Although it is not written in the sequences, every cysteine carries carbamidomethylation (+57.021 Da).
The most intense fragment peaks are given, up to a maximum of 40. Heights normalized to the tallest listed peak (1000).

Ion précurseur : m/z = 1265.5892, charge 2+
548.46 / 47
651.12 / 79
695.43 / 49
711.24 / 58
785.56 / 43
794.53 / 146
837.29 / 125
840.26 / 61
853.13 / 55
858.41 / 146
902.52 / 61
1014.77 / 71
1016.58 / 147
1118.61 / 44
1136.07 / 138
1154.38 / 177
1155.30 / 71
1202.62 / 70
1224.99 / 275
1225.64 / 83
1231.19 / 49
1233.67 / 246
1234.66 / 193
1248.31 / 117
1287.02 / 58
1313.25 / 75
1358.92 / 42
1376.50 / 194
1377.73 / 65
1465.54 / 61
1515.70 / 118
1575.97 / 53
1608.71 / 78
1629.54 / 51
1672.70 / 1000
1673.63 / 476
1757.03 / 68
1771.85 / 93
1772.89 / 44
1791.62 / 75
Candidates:
- FLGFFM[Oxidation]VPAQSSWNYNFM[Oxidation]GVR [90%]
Chemical formula: C119H164N28O30S2 | Backbone bonds with an ion: 7 of 20 | Source protein: Pre-mRNA-processing-splicing factor 8 (PRPF8, Q6P2Q9) | Protein positions: 2267-2287 | Protein's organism: Homo sapiens | Neutral mass: 2529.164 Da | Stretches of unproven order: F1-M6, P8-Q10, N16-R21
Fragment ions: y14 = 1672.70; y14 isotope = 1673.63; y11 = 1376.50; b10 = 1154.38; y8 = 1016.58; b7 = 858.41; y14²⁺ = 837.29; y15 = 1771.85; b15 = 1791.62; b10 isotope = 1155.30; y9 = 1202.62; y7 = 902.52; b7-H2O = 840.26; y15 isotope = 1772.89

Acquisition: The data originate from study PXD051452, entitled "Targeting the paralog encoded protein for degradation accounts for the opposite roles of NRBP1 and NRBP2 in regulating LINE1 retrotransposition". The biological material was derived from Homo sapiens. Experimental condition: strain: MCF-7; material: cells; extract: immunoprecipitate, in-gel trypsin digest. enzyme=trypsin. Fragment masses are of low resolution, good to about 0.5 m/z.